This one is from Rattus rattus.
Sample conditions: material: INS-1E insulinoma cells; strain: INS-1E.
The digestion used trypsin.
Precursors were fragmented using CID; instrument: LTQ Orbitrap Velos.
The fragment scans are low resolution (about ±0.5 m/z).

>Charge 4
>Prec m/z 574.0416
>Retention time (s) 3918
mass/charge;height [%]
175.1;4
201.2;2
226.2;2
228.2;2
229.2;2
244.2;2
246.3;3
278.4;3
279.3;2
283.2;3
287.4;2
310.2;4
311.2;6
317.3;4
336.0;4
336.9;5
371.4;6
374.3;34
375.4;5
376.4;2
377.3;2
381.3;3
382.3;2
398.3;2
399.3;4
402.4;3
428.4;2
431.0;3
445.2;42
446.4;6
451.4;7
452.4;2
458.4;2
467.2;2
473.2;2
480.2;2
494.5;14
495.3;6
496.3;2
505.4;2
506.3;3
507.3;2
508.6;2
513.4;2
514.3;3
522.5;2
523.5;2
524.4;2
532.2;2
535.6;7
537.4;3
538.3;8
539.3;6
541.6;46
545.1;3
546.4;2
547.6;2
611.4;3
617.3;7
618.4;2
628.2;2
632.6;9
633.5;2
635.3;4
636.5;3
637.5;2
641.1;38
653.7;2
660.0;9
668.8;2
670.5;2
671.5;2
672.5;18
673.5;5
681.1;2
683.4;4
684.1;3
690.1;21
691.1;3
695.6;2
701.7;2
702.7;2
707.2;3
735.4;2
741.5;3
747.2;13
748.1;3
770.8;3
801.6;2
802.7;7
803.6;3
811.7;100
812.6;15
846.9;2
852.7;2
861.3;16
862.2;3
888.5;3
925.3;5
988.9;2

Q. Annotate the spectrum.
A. 175.1 [y_1]; 246.3 [y_2]; 317.3 [y_3]; 374.3 [y_4]; 445.2 [y_5]; 672.5 [y_7]; 670.5 [b_3]; 741.5 [b_4]; 888.5 [b_5]; 494.5 [b_6^2]; 632.6 [b_8^2]; 690.1 [b_9^2]; 747.2 [b_10^2]; 811.7 [b_11^2]; 861.3 [b_12^2]; 375.4 [y_4 13C]; 446.4 [y_5 13C]; 673.5 [y_7 13C]

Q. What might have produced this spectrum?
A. [+304.2054]-HDIAFVEFDNEVQAGAAR, probability 99%

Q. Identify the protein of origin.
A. U1 small nuclear ribonucleoprotein A (Snrpa, A0A9K3Y6T2, Rattus norvegicus), residues 243 to 260.

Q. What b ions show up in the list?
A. b3, b4, b5, b6, b8, b9, b10, b11 and b12.